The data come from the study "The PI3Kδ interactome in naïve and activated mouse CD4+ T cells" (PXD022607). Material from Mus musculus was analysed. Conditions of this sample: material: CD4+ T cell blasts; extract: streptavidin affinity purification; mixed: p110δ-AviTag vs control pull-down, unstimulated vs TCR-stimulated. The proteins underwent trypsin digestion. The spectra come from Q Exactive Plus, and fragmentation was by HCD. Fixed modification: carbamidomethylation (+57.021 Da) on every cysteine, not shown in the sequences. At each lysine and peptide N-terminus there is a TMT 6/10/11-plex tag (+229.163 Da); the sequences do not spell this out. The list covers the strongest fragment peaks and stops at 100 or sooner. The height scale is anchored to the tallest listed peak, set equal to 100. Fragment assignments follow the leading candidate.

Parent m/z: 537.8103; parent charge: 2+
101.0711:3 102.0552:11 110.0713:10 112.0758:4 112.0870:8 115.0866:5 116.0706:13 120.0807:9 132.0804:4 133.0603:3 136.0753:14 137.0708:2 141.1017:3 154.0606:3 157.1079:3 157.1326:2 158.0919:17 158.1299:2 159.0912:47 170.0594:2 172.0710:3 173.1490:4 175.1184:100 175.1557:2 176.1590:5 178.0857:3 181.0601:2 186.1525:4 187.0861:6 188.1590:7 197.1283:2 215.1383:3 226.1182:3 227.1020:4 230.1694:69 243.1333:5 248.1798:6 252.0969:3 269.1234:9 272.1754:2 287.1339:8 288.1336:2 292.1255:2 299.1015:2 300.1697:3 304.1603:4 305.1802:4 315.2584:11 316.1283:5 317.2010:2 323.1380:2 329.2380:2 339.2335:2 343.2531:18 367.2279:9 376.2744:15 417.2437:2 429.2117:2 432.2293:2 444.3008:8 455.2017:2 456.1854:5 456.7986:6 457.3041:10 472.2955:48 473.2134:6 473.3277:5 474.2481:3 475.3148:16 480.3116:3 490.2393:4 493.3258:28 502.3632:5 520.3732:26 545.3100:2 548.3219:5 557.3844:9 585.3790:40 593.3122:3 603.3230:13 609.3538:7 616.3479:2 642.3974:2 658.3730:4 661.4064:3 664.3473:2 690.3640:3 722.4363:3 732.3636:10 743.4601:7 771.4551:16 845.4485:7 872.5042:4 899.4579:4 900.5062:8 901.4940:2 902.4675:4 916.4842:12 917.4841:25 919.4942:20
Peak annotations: y1 +R = 175.12; y2 +P = 272.18; y4 +MS = 490.24; y5 +I = 603.32; y6 +E = 732.36; b1 +I = 343.25; b2 +E = 472.30; b3 +I = 585.38; b6 +MSP = 900.51; y1-H2O = 157.11; y1-NH3 = 158.09; y4-NH3 = 473.21; a1 = 315.26; a2 = 444.30; a3 = 557.38; a6 = 872.50; internal IMSP = 429.21; Imm-E = 102.06; Imm-R-NH3 = 112.09; cleaved tag = 230.17
Suggested sequence: IEIMSPR (confidence 0.80); else anything else (confidence 0.20)
Observed mass: 1073.606 Da